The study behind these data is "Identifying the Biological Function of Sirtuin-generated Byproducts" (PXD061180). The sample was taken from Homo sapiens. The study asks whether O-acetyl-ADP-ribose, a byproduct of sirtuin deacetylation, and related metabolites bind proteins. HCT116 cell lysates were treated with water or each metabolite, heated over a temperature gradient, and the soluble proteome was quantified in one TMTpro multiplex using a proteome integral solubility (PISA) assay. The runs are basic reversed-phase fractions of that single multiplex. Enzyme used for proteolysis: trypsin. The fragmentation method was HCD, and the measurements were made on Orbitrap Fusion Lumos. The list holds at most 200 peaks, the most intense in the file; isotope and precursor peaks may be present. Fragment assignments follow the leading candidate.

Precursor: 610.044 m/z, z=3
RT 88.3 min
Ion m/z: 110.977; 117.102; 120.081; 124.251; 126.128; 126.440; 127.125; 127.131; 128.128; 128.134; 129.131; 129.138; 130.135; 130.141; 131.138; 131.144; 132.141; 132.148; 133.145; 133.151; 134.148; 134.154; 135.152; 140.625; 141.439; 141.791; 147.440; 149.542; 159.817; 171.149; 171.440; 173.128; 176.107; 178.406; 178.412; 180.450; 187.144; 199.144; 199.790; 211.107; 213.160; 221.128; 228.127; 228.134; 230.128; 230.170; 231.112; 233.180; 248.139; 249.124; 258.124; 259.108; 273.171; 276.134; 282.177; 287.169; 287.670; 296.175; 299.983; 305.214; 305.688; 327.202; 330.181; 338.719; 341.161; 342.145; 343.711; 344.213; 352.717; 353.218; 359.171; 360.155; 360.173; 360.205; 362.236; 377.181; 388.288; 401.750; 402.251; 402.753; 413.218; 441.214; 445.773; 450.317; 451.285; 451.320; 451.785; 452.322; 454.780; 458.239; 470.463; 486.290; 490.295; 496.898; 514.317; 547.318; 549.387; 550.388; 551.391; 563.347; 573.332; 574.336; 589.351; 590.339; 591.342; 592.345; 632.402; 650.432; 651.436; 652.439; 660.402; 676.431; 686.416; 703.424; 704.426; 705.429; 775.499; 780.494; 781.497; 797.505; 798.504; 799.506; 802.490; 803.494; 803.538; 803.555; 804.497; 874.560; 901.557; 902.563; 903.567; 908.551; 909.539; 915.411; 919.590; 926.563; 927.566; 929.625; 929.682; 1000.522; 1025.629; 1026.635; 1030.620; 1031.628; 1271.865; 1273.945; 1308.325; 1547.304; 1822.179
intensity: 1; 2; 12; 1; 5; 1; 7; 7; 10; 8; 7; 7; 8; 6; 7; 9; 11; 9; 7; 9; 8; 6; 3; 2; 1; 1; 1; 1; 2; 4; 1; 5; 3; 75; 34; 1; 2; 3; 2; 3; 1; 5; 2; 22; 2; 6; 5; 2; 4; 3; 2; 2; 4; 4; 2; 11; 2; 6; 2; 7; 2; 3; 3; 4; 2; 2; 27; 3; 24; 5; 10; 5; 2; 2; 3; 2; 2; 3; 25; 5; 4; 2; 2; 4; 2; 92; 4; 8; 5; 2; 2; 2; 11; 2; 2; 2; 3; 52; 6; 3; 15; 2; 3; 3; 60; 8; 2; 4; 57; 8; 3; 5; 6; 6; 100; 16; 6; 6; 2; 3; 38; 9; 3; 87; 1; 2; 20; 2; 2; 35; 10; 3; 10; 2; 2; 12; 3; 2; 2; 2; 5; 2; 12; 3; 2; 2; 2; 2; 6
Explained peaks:
451.320: y1
550.388: y2
651.436: y3
798.504: y4
926.563: y5
1025.629: y6
362.236: b1
490.295: b2
591.342: b3
704.426: b4
803.494: b5
902.563: b6
1030.620: b7
780.494: y4-18
908.551: y5-18
909.539: y5-17
454.780: y5-18^2
573.332: b3-18
686.416: b4-18
563.347: a3
676.431: a4
775.499: a5
171.149: internal VV-28
199.144: internal VV
213.160: internal LV
221.128: internal FT-28
228.134: internal VQ
231.112: internal FT-18
248.139: internal QF-28
249.124: internal FT
276.134: internal QF
327.202: internal VVQ
359.171: internal QFT-18
377.181: internal QFT
120.081: immonium F
305.214: cleaved tag
126.128: reporter
127.125: reporter
127.131: reporter
128.128: reporter
128.134: reporter
129.131: reporter
129.138: reporter
130.135: reporter
130.141: reporter
131.138: reporter
131.144: reporter
132.141: reporter
132.148: reporter
133.145: reporter
133.151: reporter
134.148: reporter
134.154: reporter
135.152: reporter
360.173: internal QFT-18 M+1
452.322: y1 M+1
551.391: y2 M+1
574.336: b3-18 M+1
592.345: b3 M+1
652.439: y3 M+1
705.429: b4 M+1
781.497: y4-18 M+1
799.506: y4 M+1
804.497: b5 M+1
903.567: b6 M+1
927.566: y5 M+1
1026.635: y6 M+1
1031.628: b7 M+1
Likeliest peptide: (tmtpro)-GQTLVVQFTVK(tmtpro) 0.99
Mods: a TMTpro tag on the N-terminus and a TMTpro tag on K11
Theoretical neutral mass: 1827.1115 Da
Explained intensity: 71%
Cleavages seen: 10 of 10
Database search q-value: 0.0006
Precursor neutral mass: 1827.110 Da
Residues whose order the peaks leave open: none